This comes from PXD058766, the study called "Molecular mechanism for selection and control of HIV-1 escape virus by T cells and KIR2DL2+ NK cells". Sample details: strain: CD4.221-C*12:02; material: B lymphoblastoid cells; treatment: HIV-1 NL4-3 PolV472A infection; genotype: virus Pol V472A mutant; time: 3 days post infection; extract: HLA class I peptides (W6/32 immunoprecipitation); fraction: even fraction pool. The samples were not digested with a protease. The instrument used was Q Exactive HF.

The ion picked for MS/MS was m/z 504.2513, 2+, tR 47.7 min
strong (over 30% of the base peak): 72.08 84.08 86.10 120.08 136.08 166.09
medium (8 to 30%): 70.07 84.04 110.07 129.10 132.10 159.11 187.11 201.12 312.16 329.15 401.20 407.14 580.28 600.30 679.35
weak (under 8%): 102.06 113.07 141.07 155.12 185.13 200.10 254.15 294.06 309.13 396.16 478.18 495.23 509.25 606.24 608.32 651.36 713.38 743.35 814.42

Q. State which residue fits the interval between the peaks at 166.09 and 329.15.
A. The observed gap, 163.06, agrees with the residue mass of tyrosine (Y), 163.06.

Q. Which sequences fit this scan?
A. VSNGHIAYF
Probability correct: 0.99

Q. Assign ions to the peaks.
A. 166.09 = y1 | 329.15 = y2 | 187.11 = b2 | 495.23 = b5 | 608.32 = b6 | 679.35 = b7 | 159.11 = a2 | 651.36 = a7 | 185.13 = int(IA) | 309.13 = int(NGH) | 396.16 = int(SNGH) | 72.08 = imm. V | 86.10 = imm. L/I | 110.07 = imm. H | 120.08 = imm. F | 136.08 = imm. Y